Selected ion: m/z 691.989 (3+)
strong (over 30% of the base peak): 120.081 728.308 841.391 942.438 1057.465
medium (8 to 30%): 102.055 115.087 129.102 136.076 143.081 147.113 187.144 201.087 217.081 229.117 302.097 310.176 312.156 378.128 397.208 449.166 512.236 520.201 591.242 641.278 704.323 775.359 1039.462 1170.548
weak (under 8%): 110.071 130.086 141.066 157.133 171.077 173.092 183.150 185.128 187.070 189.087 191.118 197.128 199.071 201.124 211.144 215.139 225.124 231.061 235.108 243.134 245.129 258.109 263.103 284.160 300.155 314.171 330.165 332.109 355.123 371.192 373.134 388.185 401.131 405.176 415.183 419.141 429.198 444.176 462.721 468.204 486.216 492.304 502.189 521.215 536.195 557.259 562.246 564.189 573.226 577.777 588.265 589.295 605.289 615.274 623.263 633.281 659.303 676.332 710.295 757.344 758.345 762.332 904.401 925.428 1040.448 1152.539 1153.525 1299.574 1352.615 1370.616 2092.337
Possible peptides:
  AAFDDAIAELDTLSEDSYK, 0.99
Molecular formula: C90H136N20O36
Theoretical neutral mass: 2072.9426 Da
Bond coverage: 16 of 18
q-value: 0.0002
Matched peaks: y6+ 728.308, imm F 120.081, y9+ 1057.465, y7+ 841.391, y8+ 942.438, b6+ 591.242, int. AE 201.087, a2+ 115.087, y5+ 641.278, imm E 102.055, b2+ 143.081, int. AFDD 449.166, int. DDA 302.097, y4+ 512.236, int. FDD 378.128, y3+ 397.208, y1+ 147.113, y10+ 1170.548, b7+ 704.323, imm Y 136.076, int. DT 217.081, y2+ 310.176, int. LDT-H2O 312.156, y1-H2O+ 129.102, y9-H2O+ 1039.462, int. TL-CO 187.144, int. LD 229.117, b8+ 775.359, b5+ 520.201, int. AI 185.128, int. IAE 314.171, int. FD 263.103, int. DDAI 415.183, y12-H2O+ 1352.615, y9-NH3+ 1040.448, int. AE-CO 173.092, int. DT-CO 189.087, y12+ 1370.616, b9+ 904.401, b6-H2O+ 573.226, y1-NH3+ 130.086, int. DT-H2O 199.071, b5-H2O+ 502.189, int. SED 332.109, int. DAI 300.155, int. AELD 429.198, int. TL 215.139, int. AI-CO 157.133, int. LDT 330.165, int. LS 201.124, y8-H2O++ 462.721, int. TL-H2O 197.128, y10-NH3+ 1153.525, int. DA 187.070, y10-H2O+ 1152.539, int. EL-H2O 225.124, b4+ 405.176, a7+ 676.332, y6-H2O+ 710.295, int. FD-CO 235.108, int. SEDS 419.141, int. DD 231.061, int. EL 243.134, b8-H2O+ 757.344, int. DAIA 371.192, y5-H2O+ 623.263

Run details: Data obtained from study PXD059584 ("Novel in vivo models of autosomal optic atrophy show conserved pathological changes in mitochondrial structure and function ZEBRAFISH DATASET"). The specimen is from Danio rerio. Sample details: material: larval heads. Proteolysis: trypsin. Acquisition was done on Q Exactive. Fragment peaks have been charge-reduced to 1+ wherever their charge could be determined.